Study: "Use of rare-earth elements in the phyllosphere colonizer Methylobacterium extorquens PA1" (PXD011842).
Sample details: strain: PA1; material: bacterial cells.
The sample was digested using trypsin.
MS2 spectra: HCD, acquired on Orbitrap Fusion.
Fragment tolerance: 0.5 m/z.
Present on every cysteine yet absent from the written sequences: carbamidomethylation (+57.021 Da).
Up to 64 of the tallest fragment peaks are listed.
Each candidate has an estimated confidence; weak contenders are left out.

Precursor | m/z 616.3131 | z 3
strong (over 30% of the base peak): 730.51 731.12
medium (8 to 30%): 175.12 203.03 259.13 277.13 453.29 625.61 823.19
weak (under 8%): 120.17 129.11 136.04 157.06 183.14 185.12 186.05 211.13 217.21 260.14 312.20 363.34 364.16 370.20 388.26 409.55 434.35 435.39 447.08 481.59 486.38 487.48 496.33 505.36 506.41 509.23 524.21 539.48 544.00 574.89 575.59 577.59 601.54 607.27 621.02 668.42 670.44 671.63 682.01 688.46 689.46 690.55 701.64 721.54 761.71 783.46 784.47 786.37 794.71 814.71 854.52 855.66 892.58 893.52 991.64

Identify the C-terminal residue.
R = arginine.

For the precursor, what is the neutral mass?
Result 1845.917 Da; calc: (m/z − 1.00728) × 3.

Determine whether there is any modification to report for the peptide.
Modifications to report: none.

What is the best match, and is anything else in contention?
SDGQPITAGDRFWLGAR
Confidence: 0.99

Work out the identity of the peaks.
120.17 (imm F), 175.12 (y1), 185.12 (b2-H2O), 203.03 (b2), 370.20 (b4-H2O), 388.26 (b4), 453.29 (y7++), 539.48 (y9++), 574.89 (y10++), 625.61 (y11++), 682.01 (y12++), 730.51 (y13++), 823.19 (y15++)

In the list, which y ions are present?
y1, y7, y9, y10, y11, y12, y13 and y15.

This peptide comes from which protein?
Gamma carbonic anhydrase family protein (KEC54_08705, A0A2N9AUV5), residues 49 to 65.

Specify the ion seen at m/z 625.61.
The ion at m/z 625.61 is y11++, corresponding to the last 11 residues (TAGDRFWLGAR), charge 2+.

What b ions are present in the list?
b2 and b4.